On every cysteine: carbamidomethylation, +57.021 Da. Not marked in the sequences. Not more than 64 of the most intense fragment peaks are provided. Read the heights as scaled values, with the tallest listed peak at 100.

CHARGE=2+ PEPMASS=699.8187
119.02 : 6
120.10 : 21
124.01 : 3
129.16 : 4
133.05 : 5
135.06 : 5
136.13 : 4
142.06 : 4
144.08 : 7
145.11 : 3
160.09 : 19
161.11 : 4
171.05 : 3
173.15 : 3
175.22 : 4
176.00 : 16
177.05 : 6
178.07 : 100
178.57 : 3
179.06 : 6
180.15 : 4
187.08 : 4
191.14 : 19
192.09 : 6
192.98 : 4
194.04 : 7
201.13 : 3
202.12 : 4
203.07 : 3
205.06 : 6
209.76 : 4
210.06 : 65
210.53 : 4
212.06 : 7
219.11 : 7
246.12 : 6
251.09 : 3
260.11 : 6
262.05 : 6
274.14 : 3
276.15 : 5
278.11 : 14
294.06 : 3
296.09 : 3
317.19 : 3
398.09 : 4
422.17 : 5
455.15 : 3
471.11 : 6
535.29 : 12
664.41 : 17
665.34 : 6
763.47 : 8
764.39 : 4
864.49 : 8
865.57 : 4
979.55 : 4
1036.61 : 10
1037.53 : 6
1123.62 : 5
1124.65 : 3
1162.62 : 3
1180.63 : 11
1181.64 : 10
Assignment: AFGSGDTVELSCR - 0.99
Modifications: only the fixed ones; Chemical formula: C57H91N17O22S; Precursor mass error: -1.2 ppm; Share of listed intensity explained: 30%; Bond coverage: 8 of 12; Observed mass: 1397.623 Da; Order not shown by the fragments: A1-F2, D6-T7, E9-L10, S11-C12
Peak labels: 175.22 y1, 422.17 y3, 664.41 y5, 763.47 y6, 979.55 y8, 1036.61 y9, 1123.62 y10, 1180.63 y11, 219.11 b2, 276.15 b3, 317.19 y2-H2O, 1162.62 y11-H2O, 201.13 b2-H2O, 191.14 a2, 535.29 b6 or y4, 120.10 imm(F), 665.34 y5 isotope, 764.39 y6 isotope, 1037.53 y9 isotope, 1124.65 y10 isotope, 1181.64 y11 isotope

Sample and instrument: Digestion protease: trypsin. Fragmented by HCD. Fragment tolerance: 0.5 m/z.